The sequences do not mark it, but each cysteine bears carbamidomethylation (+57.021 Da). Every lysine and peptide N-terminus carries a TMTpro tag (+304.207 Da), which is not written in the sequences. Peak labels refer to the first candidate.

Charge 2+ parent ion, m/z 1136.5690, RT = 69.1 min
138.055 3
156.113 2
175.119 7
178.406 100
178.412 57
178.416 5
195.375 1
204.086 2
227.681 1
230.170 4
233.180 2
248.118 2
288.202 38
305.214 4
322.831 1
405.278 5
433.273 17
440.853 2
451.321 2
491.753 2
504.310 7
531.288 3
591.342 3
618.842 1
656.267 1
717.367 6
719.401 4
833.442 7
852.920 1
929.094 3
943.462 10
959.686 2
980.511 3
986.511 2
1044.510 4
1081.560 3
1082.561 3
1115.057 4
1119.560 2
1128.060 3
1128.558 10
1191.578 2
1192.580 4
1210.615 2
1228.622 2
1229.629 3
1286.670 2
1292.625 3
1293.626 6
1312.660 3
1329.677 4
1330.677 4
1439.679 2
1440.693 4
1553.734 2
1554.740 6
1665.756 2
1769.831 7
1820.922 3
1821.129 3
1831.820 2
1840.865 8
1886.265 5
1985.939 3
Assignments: 175.119 y1 +R, 288.202 y2 +L, 531.288 y5 +GAD, 717.367 y6 +W, 943.462 y8 +PE, 1044.510 y9 +T, 1191.578 y10 +F, 1292.625 y11 +T, 1553.734 y13 +NF, 433.273 b1 +Q, 504.310 b2 +A, 591.342 b3 +S, 719.401 b4 +Q, 833.442 b5 +N, 980.511 b6 +F, 1081.560 b7 +T, 1228.622 b8 +F, 1329.677 b9 +T, 1210.615 b8-H2O, 405.278 a1, 1128.060 parent-NH3^2, 656.267 int PEWGAD, 305.214 cleaved tag, 1082.561 b7 M+1, 1229.629 b8 M+1, 1330.677 b9 M+1
Rank 1: QASQNFTFTPEWGADLR [confident, 99%]
Calculated monoisotopic mass: 2271.1245 Da; Share of listed intensity explained: 36%; Bonds covered: 13 of 16; Neutral mass: 2271.123 Da

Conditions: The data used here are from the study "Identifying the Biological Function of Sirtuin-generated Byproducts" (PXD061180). Species sampled: Homo sapiens. Proteins were digested with trypsin. Recorded with HCD fragmentation (instrument: Orbitrap Fusion Lumos).